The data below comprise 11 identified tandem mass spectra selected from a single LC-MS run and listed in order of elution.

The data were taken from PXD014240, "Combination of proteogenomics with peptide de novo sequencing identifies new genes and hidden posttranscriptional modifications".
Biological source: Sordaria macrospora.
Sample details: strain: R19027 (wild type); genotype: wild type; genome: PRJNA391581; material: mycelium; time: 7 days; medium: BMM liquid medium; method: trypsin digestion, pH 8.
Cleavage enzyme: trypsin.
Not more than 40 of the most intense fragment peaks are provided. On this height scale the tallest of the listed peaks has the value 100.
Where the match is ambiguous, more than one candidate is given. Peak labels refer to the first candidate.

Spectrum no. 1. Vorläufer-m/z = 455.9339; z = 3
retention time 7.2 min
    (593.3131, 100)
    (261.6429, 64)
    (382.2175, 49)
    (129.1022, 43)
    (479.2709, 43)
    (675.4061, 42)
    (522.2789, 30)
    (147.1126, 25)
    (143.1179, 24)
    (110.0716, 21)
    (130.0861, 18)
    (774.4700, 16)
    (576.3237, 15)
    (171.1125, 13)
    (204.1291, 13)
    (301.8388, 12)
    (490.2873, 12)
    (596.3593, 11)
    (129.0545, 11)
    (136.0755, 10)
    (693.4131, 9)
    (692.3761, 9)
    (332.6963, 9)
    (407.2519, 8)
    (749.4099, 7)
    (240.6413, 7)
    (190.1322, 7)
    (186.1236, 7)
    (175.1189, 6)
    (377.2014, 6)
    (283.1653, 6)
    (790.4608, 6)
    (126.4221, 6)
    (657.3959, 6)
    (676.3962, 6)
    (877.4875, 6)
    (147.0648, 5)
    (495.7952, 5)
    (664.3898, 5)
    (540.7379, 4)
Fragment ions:
175.12 y_1
596.36 y_5
693.41 y_6
790.46 y_7
382.22 b_4
479.27 b_5
576.32 b_6
676.40 y_6-NH3
377.20 b_8-NH3++
Candidate peptides:
- RGPAPPPPPPARR [0.99]

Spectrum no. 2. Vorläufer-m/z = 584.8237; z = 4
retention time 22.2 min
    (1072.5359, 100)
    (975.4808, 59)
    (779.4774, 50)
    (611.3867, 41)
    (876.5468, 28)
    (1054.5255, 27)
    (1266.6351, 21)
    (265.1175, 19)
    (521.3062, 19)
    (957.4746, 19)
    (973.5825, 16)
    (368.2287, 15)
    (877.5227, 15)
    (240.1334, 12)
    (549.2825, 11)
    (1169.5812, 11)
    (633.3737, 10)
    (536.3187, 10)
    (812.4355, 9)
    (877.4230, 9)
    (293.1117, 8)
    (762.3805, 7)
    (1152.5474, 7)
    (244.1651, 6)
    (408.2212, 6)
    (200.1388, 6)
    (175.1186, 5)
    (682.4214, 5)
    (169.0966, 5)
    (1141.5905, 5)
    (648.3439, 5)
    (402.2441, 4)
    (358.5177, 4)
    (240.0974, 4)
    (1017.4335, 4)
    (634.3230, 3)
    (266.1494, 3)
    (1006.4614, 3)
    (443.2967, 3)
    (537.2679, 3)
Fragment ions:
244.17 y_2
443.30 y_4
611.39 y_6
682.42 y_7
779.48 y_8
973.58 y_10
975.48 b_9
1072.54 b_10
1169.58 b_11
1266.64 b_12
240.10 b_2-NH3
957.47 b_9-H2O
1054.53 b_10-H2O
1152.55 b_11-NH3
1141.59 a_11
169.10 internal PA
200.14 internal AK
240.13 internal APA
266.15 internal PPA
368.23 internal PAAK
408.22 internal PAPAA
536.32 internal PAPAAK
Candidate peptides:
- QQSSTSTVRPPPPPPPAPAAKPK [0.98]

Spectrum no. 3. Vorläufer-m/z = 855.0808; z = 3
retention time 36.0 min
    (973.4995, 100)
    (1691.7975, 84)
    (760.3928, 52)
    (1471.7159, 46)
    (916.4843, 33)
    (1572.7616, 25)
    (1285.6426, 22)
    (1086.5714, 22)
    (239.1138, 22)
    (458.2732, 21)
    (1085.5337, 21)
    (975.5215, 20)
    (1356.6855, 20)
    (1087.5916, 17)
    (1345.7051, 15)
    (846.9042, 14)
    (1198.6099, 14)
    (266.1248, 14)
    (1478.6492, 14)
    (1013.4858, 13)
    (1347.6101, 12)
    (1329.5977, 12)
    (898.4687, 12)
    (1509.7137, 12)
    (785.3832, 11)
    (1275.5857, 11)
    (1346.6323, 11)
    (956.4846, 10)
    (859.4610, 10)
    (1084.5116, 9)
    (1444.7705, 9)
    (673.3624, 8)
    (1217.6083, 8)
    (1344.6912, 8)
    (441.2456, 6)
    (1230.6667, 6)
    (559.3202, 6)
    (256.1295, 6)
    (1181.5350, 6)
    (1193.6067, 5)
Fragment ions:
458.27 y_4
559.32 y_5
673.36 y_6
760.39 y_7
859.46 y_8
916.48 y_9
973.50 y_10
1086.57 y_11
1217.61 y_12
441.25 y_4-NH3
898.47 y_9-H2O
956.48 y_10-NH3
256.13 b_3-H2O
1329.60 b_14-NH3
Candidate peptides:
- ATTSDKPGSPSSTEMIGGVSNTPVSR [0.90]

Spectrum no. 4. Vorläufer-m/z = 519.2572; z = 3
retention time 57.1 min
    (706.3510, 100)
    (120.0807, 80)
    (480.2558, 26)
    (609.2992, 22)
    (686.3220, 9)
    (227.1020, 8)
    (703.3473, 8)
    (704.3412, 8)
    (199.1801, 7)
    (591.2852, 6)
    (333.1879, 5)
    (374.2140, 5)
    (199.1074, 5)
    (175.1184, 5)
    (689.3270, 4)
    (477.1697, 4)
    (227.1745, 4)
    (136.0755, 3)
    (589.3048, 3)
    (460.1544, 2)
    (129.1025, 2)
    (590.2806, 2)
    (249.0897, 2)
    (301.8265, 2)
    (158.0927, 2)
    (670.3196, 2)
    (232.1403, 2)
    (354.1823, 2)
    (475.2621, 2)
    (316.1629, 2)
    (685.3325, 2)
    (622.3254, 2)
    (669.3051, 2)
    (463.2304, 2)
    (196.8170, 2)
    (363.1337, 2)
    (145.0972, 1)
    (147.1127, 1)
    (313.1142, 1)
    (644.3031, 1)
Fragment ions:
175.12 y_1
232.14 y_2
333.19 y_3
480.26 y_4
609.30 y_5
706.35 y_6
227.17 b_2
374.21 b_3
475.26 b_4
589.30 b_5
703.35 b_6
158.09 y_1-NH3
316.16 y_3-NH3
463.23 y_4-NH3
591.29 y_5-H2O
689.33 y_6-NH3
685.33 b_6-H2O
686.32 b_6-NH3
199.18 a_2
199.11 internal PE-CO
227.10 internal PE
249.09 internal M[+15.9949]T
363.13 internal M[+15.9949]TN
120.08 imm F
Candidate peptides:
- LLM[+15.9949]TNNFPEFTGR [0.99]

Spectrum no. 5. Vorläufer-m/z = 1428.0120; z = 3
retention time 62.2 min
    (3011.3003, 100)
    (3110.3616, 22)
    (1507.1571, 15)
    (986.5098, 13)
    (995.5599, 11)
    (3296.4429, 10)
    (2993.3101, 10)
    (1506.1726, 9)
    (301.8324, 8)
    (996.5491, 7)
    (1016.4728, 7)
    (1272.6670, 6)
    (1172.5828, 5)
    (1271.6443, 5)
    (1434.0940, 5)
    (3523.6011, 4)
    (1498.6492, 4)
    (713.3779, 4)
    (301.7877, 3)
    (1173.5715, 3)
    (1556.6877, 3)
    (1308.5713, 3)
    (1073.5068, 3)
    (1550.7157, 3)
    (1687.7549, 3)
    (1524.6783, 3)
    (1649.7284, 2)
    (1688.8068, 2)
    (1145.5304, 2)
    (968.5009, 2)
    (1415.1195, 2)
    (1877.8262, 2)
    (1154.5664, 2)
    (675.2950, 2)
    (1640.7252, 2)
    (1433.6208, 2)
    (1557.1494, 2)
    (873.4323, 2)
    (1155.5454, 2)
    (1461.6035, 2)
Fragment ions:
713.38 y_6
1016.47 y_9
1145.53 y_10
1308.57 y_11
1550.72 y_13
1687.75 y_14
1154.57 y_19++
3011.30 y_26
1506.17 y_26++
3110.36 y_27
3296.44 y_28
3523.60 y_30
1877.83 y_33++
873.43 b_9
986.51 b_10
1172.58 b_11
1271.64 b_12
2993.31 y_26-H2O
968.50 b_10-H2O
1155.55 b_11-NH3
1415.12 b_26-NH3++
Candidate peptides:
- VVLDTGSSNLWVPSSQC[+57.0215]GSIAC[+57.0215]YLHNKYESSESSTYKK [0.90]

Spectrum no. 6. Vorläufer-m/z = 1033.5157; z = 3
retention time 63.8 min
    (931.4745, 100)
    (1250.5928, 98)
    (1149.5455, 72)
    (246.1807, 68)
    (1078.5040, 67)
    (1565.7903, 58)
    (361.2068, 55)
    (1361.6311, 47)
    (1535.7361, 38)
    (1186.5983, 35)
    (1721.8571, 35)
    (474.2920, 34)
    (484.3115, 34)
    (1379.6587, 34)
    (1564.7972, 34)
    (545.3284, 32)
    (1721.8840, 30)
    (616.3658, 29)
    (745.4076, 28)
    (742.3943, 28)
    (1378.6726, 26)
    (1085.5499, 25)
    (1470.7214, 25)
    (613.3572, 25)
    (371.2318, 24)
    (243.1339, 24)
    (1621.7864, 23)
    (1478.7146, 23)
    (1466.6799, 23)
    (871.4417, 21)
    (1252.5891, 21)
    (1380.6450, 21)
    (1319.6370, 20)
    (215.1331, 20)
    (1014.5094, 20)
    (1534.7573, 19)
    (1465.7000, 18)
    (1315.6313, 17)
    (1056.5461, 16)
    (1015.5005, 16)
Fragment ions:
246.18 y_2
361.21 y_3
474.29 y_4
545.33 y_5
616.37 y_6
745.41 y_7
931.47 y_9
1078.50 y_10
1149.55 y_11
1250.59 y_12
1378.67 y_13
1534.76 y_15
243.13 b_2
371.23 b_3
484.31 b_4
613.36 b_5
742.39 b_6
871.44 b_7
1056.55 b_9
1465.70 b_12
1564.80 b_13
1621.79 b_14
1014.51 y_10-CH4SO
1085.55 y_11-CH4SO
1186.60 y_12-CH4SO
1361.63 y_13-NH3
1565.79 b_13 M+1
Candidate peptides:
- IEKLEEEGKDFFVGVQTAM[+15.9949]GEEAAIDVK [0.99]

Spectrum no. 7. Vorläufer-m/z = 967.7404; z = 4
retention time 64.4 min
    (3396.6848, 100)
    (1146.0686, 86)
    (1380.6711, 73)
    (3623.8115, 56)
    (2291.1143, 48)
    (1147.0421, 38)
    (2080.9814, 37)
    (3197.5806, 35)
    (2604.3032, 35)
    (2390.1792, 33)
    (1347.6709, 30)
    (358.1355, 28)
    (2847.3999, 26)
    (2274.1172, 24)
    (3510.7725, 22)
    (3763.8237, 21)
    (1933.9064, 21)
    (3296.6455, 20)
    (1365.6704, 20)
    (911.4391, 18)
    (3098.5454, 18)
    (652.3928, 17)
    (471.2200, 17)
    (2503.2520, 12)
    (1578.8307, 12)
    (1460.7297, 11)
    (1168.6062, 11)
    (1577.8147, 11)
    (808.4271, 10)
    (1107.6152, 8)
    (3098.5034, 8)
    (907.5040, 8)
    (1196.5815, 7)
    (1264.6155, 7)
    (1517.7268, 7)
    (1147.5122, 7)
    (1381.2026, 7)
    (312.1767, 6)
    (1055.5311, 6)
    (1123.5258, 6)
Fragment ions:
312.18 y_2
652.39 y_5
1055.53 y_9
1168.61 y_10
1380.67 y_12
1517.73 y_13
1933.91 y_17
2080.98 y_18
2291.11 y_20
1146.07 y_20++
2390.18 y_21
2503.25 y_22
2604.30 y_23
2847.40 y_26
3098.55 y_29
3197.58 y_30
3296.65 y_31
3510.77 y_33
358.14 b_3
471.22 b_4
1264.62 b_13
1365.67 b_14
1577.81 b_16
2274.12 y_20-NH3
1347.67 b_14-H2O
1460.73 b_15-H2O
1578.83 b_16 M+1
Candidate peptides:
- NENITVVGGHSGVTIVPLFSQSNHPDLSSNDQLVHR [0.99]

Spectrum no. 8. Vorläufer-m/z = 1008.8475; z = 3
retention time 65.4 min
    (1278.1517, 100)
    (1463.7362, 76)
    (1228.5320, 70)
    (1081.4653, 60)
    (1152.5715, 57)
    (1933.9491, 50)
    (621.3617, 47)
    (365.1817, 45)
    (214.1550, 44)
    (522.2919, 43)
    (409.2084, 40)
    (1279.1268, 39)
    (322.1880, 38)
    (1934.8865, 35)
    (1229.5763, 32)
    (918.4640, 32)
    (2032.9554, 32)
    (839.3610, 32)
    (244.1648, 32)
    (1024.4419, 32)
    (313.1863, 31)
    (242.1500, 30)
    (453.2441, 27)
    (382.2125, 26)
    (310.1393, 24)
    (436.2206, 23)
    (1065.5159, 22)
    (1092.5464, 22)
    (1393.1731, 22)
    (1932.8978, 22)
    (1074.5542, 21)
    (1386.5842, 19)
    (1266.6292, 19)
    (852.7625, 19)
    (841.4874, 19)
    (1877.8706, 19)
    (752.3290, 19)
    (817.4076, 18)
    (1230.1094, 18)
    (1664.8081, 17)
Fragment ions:
244.16 y_2
817.41 y_8
409.21 y_8++
918.46 y_9
1065.52 y_10
1152.57 y_11
1463.74 y_14
1664.81 y_16
1933.95 y_19
2032.96 y_20
242.15 b_2
313.19 b_3
382.21 b_4-H2O
453.24 b_5-H2O
214.16 a_2
310.14 internal PPD
522.29 internal PPDVI
621.36 internal PPDVIV
Candidate peptides:
- QLASAPPDVIVGPDSNPTLSFTSGSEGRPK [0.90]

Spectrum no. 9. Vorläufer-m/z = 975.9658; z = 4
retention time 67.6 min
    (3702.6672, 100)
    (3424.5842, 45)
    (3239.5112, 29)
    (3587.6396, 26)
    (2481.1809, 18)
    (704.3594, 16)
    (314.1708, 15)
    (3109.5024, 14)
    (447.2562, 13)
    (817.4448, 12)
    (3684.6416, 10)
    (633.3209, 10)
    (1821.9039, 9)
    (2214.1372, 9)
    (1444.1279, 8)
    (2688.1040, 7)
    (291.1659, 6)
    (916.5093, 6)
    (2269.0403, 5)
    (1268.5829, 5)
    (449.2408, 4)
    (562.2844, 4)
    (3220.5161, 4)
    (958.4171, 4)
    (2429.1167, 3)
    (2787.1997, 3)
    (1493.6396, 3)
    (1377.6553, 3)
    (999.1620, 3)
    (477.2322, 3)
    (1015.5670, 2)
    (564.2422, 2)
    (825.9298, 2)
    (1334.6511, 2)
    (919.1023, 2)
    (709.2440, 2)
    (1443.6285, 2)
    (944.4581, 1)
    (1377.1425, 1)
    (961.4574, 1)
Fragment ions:
291.17 y_3
447.26 y_5
562.28 y_6
633.32 y_7
704.36 y_8
817.44 y_9
916.51 y_10
1015.57 y_11
1821.90 y_18
2481.18 y_25
1377.14 y_28++
3109.50 y_31
3424.58 y_33
3587.64 y_34
3702.67 y_35
314.17 b_3
477.23 b_4
1443.63 b_26++
3220.52 y_32-H2O
3684.64 y_35-H2O
449.24 a_4
564.24 internal VDYW
1377.66 y_28++ M+1
Candidate peptides:
- VVDYWEDIQSGKGGVTTEDGDRYEADVVIAADGVGSK [0.90]

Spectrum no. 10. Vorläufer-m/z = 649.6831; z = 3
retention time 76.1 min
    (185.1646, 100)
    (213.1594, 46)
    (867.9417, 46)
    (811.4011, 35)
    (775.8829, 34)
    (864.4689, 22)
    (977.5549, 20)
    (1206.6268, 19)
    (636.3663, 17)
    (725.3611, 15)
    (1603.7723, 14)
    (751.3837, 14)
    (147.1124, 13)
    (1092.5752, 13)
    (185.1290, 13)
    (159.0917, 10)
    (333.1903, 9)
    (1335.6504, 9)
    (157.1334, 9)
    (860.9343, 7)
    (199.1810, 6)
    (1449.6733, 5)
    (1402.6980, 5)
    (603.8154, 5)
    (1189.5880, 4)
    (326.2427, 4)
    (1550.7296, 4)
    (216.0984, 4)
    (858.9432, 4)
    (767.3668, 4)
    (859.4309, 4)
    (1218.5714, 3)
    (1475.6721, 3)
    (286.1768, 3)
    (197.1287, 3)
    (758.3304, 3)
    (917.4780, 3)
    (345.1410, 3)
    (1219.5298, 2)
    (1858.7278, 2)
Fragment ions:
147.11 y_1
333.19 y_2
636.37 y_4
751.38 y_5
864.47 y_6
977.55 y_7
1092.58 y_8
1206.63 y_9
603.82 y_9++
1335.65 y_10
725.36 y_11++
775.88 y_12++
811.40 y_13++
867.94 y_14++
917.48 y_15++
213.16 b_2
326.24 b_3
1189.59 y_9-NH3
767.37 y_12-NH3++
1603.77 y_13-H2O
858.94 y_14-H2O++
859.43 y_14-NH3++
185.16 a_2
157.13 internal IA-CO
185.13 internal IA
216.10 internal TN
286.18 internal IAT
345.14 internal TNE
159.09 imm W
Candidate peptides:
- LVIATNENDILDRFWK [0.99]

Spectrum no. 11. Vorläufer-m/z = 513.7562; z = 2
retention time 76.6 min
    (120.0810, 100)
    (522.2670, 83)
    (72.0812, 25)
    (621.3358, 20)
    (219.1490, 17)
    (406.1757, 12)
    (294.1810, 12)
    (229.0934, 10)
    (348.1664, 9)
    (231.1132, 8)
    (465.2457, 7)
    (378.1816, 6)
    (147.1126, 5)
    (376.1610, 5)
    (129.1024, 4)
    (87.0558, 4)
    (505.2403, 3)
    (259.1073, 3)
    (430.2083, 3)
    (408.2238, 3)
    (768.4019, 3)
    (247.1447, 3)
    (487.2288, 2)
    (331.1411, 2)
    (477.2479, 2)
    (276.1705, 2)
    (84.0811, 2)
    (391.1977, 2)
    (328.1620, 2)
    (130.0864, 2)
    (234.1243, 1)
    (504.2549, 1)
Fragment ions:
147.11 y_1
294.18 y_2
408.22 y_3
465.25 y_4
522.27 y_5
621.34 y_6
768.40 y_7
259.11 b_2
406.18 b_3
505.24 b_4
129.10 y_1-H2O
130.09 y_1-NH3
276.17 y_2-H2O
391.20 y_3-NH3
487.23 b_4-H2O
231.11 a_2
378.18 a_3
477.25 a_4
219.15 internal FV-CO
229.09 internal GGN
247.14 internal FV
328.16 internal VGGN
376.16 internal GGNF
72.08 imm V
84.08 imm K-NH3
87.06 imm N
120.08 imm F
Candidate peptides:
- [-17.0265]-QFFVGGNFK [0.99]